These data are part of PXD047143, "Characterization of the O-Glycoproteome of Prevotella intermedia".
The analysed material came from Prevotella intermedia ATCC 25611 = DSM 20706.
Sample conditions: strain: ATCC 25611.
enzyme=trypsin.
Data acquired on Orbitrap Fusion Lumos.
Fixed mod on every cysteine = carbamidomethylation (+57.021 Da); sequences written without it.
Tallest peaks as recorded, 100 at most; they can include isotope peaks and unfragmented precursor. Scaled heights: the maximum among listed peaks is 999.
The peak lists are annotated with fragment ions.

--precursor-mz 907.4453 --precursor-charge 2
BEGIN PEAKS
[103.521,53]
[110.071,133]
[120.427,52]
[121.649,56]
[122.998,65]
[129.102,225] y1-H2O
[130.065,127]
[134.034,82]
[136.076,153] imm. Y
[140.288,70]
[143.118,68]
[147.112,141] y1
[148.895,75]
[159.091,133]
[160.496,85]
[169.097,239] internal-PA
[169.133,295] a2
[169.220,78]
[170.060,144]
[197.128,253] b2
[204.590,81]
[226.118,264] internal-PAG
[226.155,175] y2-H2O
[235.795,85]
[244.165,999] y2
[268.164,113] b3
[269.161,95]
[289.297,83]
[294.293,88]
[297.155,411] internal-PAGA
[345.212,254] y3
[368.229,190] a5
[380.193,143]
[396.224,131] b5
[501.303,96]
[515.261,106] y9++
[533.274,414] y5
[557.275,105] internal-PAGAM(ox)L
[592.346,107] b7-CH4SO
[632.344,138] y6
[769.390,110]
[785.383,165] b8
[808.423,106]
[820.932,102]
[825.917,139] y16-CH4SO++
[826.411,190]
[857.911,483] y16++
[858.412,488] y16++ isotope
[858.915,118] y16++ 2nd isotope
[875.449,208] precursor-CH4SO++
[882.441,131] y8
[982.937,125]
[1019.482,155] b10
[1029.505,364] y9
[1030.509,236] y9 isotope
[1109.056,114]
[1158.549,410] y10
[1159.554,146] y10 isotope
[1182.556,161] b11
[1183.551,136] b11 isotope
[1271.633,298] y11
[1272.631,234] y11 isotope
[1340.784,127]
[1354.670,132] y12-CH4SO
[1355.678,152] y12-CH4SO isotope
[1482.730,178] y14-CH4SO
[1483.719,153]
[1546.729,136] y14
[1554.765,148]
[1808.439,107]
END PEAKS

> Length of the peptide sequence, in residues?
17 residues.

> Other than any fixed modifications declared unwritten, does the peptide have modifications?
Yes, oxidation on M6.

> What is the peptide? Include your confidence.
VPAGAM(ox)LEFSYVGMTPK (near certain, 99%)

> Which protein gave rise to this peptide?
TonB-dependent receptor plug domain protein/RagA protein (PIOMA14_I_1589, A0A0S3UKS1), residues 68 to 84 (not unique: other genes encoding it, 13).

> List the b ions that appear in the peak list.
b2, b3, b5, b8, b10 and b11.